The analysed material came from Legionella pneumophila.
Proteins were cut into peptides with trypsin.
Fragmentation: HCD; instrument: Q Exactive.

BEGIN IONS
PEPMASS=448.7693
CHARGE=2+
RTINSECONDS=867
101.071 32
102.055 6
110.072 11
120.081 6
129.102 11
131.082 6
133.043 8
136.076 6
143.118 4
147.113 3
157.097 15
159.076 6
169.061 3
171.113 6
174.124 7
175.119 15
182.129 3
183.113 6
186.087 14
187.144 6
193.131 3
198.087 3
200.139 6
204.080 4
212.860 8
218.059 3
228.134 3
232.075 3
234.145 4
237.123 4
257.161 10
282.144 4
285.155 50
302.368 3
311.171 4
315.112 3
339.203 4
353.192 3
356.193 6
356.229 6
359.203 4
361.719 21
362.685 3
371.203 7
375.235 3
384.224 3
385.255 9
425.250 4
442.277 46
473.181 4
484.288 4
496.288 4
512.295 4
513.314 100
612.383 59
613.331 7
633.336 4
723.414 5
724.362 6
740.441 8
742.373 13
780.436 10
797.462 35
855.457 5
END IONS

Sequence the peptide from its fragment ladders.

The precursor at m/z 448.7693 with charge 2+ has a neutral mass of 895.524 Da.

y series, C-terminal end first, starting from the mass of water plus a proton (19.018):
y1 175.119: +156.101 = R
y3 385.255: +210.136 = possibly L/I + P (order not shown)
y4 442.277: +57.022 = G
y5 513.314: +71.037 = A
y6 612.383: +99.069 = V
y7 740.441: +128.058 = Q
y8 797.462: +57.021 = G
Taking the last y ion from MH+ leaves 99.07 = V

Stepping through the b ions from the N-terminus, beginning from a proton (1.007):
b? 157.097: +156.090 = possibly R, or G + V (order not shown)
b? 285.155: +128.058 = Q
b? 384.224: +99.069 = V

These singly charged ions give only part of the sequence: VGQVAG(210.136 Da)R.

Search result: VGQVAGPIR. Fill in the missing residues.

210.136 Da is PI, whose residues add up to 210.137.
Whole peptide: calculated 895.524 Da, measured 895.524.

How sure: 0.99
Fragment matches:
| m/z | ion |
|---|---|
| 175.119 | y1 |
| 385.255 | y3 |
| 442.277 | y4 |
| 513.314 | y5 |
| 257.161 | y5++ |
| 612.383 | y6 |
| 740.441 | y7 |
| 797.462 | y8 |
| 157.097 | b2 |
| 285.155 | b3 |
| 384.224 | b4 |
| 425.250 | y4-NH3 |
| 496.288 | y5-NH3 |
| 723.414 | y7-NH3 |
| 780.436 | y8-NH3 |
| 129.102 | a2 |
| 356.229 | a4 |
| 143.118 | VA-CO internal |
| 171.113 | VA internal |
| 186.087 | GQ internal |
| 200.139 | QV-CO internal |
| 228.134 | QV internal |
| 339.203 | AGPI internal |
| 356.193 | GQVA internal |
| 101.071 | Q immonium |